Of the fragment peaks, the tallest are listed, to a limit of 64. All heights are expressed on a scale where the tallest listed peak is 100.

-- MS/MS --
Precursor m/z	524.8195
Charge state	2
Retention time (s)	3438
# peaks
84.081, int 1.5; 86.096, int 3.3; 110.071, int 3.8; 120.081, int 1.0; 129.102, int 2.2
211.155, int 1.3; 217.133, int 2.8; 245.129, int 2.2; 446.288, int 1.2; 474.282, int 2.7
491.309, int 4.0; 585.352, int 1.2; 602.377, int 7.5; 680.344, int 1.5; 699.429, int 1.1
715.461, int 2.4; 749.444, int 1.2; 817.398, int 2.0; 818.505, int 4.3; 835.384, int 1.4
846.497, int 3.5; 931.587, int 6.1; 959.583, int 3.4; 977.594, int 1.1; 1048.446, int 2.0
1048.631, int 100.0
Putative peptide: RVFAKPFLA (90%)
Monoisotopic mass: 1047.6229 Da; Precursor error: +1.4 ppm; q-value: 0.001; Source protein: DDB1- and CUL4-associated factor 13 (DCAF13, Q9NV06); Observed mass: 1047.624 Da
Annotation:
474.282,b4
602.377,b5
699.429,b6
846.497,b7
959.583,b8
585.352,b5-NH3
446.288,a4
818.505,a7
931.587,a8
1048.631,parent
84.081,immonium K-NH3
86.096,immonium L/I
120.081,immonium F

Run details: Derived from Homo sapiens. Protease digestion: not performed. Spectrometer: Orbitrap Fusion.